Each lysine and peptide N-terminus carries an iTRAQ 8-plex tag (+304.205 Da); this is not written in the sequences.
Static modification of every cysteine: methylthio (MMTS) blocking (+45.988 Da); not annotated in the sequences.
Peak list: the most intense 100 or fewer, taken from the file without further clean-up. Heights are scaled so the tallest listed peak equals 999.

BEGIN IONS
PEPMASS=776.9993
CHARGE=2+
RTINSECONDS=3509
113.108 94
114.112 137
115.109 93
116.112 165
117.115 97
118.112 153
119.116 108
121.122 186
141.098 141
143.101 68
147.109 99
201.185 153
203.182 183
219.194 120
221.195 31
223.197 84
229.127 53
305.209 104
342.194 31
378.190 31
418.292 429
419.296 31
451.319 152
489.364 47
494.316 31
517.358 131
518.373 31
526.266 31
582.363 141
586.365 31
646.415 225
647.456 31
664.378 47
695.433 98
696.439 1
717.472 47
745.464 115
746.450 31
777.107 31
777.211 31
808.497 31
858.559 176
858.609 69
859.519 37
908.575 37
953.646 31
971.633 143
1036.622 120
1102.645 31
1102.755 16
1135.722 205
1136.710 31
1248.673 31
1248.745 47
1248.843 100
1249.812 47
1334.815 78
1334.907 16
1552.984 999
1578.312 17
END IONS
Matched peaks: 1552.984 [parent]; 418.292 [b1]; 646.415 [b3]; 1135.722 [y7]; 121.122 [tag reporter]; 858.559 [b5]; 116.112 [tag reporter]; 118.112 [tag reporter]; 451.319 [y1]; 971.633 [b6]; 582.363 [y2]; 114.112 [tag reporter]; 517.358 [b2]; 1036.622 [y6]; 745.464 [b4]; 119.116 [tag reporter]; 305.209 [cleaved tag]; 695.433 [y3]; 117.115 [tag reporter]; 113.108 [tag reporter]; 115.109 [tag reporter]; 489.364 [a2]; 717.472 [a4]; 419.296 [b1 13C]; 953.646 [b6-H2O]; 696.439 [y3 13C]
Peptide call: IVEVLLMK
P(correct): 99%
Alternatives: -
Modified residues: only the fixed ones | Formula: C58[13C]14H129N15[15N]2O17S | Monoisotopic mass: 1551.9883 Da | Error: -2.8 ppm | Matched intensity: 69% | Bond coverage: 7 of 7 | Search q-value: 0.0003 | Order taken from the database: none

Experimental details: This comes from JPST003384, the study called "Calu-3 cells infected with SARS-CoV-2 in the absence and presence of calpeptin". The biological material was derived from Homo sapiens. Conditions of this sample: strain: Calu-3; material: cells. Digestion was done with trypsin. Measured on TripleTOF 5600.